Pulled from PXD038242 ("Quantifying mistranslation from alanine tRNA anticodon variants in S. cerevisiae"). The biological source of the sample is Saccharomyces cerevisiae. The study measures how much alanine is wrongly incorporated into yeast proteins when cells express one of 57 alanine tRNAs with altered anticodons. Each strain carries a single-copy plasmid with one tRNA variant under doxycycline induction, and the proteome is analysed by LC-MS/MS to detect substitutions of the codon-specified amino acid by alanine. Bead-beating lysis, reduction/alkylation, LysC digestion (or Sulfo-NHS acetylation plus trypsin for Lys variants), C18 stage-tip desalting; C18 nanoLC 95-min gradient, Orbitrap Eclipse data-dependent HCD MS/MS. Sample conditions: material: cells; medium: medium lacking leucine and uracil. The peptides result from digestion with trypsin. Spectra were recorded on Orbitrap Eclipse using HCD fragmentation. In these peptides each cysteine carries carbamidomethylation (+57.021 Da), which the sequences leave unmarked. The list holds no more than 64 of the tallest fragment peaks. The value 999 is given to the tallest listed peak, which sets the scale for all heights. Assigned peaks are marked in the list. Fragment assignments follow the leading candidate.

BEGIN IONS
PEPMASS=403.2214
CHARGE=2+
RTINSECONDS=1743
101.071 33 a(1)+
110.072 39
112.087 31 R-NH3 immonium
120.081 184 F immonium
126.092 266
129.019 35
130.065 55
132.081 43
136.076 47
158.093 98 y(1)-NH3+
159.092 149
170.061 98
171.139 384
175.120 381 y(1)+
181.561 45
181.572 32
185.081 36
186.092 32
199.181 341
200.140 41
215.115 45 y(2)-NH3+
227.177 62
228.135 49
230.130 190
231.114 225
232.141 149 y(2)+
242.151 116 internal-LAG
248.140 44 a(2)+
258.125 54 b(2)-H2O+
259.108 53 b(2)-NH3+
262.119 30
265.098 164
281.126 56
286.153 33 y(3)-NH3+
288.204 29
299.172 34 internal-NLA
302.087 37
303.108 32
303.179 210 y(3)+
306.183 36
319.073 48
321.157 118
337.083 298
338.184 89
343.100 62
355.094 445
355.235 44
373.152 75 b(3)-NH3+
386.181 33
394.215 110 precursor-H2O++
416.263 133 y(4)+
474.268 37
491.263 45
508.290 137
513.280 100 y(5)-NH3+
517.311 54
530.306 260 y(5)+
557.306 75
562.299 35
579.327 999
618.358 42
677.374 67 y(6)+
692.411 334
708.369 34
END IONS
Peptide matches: {"QFNLAGR": "confident"}
Protein: ATP-dependent clpX-like chaperone, mitochondrial (MCX1, P38323)
Protein positions: 117-123
Organism: Saccharomyces cerevisiae